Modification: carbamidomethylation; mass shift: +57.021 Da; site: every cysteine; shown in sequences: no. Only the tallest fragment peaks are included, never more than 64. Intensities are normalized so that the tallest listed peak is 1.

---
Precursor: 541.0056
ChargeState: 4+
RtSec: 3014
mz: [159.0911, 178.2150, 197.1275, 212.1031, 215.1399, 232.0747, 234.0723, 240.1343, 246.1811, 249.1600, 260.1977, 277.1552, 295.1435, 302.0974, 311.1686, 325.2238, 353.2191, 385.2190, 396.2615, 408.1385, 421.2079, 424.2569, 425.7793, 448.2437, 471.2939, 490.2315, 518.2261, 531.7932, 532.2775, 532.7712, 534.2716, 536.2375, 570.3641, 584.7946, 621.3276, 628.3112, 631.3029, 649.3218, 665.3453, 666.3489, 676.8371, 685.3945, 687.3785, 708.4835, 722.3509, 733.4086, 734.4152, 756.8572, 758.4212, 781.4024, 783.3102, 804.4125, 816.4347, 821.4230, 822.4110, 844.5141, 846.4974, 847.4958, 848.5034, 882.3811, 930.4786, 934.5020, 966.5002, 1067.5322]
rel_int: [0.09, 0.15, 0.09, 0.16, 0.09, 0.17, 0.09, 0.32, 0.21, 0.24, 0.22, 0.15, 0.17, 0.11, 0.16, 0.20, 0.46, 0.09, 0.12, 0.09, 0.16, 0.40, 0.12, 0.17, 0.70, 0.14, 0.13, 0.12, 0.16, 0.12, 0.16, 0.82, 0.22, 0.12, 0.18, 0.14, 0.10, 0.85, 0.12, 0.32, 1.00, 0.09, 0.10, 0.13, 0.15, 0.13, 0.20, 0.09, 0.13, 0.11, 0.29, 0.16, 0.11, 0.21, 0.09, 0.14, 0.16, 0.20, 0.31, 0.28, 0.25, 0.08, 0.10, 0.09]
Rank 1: KYEDICPSTHNMDVPNIK
Confidence in the match: 99%
Molecular formula: C92H145N25O31S2
Error: -2.2 ppm
Cleavages seen: 13 of 17
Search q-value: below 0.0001
Precursor neutral mass: 2159.993 Da
Fragment matches: y2 (260.1977), int YED (408.1385), b3 (421.2079), int VPNI (424.2569), y4 (471.2939), b4-H2O (518.2261), y9++ (534.2716), b4 (536.2375), y5 (570.3641), y10++ (584.7946), a5 (621.3276), y11++ (628.3112), b5 (649.3218), y12++ (676.8371), y6 (685.3945), y13++ (756.8572), y7 (816.4347), y8 (930.4786), y9 (1067.5322)

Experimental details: Sample source (organism): Homo sapiens. Digestion: trypsin. Spectrometer: Orbitrap Fusion Lumos.